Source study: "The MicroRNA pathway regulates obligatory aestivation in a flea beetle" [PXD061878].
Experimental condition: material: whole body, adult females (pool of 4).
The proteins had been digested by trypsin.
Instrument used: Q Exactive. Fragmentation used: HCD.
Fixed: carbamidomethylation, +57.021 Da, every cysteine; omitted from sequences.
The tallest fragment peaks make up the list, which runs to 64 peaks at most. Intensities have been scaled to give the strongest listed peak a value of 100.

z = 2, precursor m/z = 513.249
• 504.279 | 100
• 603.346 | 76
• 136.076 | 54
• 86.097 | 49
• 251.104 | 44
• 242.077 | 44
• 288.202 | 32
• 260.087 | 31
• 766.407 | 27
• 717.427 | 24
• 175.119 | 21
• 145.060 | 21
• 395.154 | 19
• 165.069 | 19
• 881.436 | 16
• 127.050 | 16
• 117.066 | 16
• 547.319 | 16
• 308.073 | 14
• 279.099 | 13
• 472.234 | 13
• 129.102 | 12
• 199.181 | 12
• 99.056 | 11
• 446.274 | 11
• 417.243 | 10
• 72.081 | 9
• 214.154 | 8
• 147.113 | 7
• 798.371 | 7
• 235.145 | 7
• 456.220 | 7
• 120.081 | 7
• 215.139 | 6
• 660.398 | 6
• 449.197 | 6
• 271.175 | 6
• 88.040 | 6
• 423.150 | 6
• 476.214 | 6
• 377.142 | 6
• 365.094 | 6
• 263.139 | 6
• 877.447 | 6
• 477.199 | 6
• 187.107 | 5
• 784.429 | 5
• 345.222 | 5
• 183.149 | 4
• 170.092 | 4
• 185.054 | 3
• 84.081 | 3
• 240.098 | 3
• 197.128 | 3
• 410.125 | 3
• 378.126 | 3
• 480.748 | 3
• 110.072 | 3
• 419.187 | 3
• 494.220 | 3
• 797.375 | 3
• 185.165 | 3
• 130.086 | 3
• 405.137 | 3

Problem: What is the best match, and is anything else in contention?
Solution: GSDYVSEIR
ID confidence: secure
Alternative assignments: none found

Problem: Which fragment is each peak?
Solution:
mz,ion
504.279,y4
603.346,y5
136.076,immonium Y
86.097,immonium L/I
251.104,int DY-28
242.077,b3-18
288.202,y2
260.087,b3
766.407,y6
175.119,y1
145.060,b2
395.154,a4
881.436,y7
127.050,b2-18
117.066,a2
279.099,int DY
417.243,y3
72.081,immonium V
235.145,int YV-28
271.175,y2-17
88.040,immonium D
423.150,b4
263.139,int YV
187.107,int VS
405.137,b4-18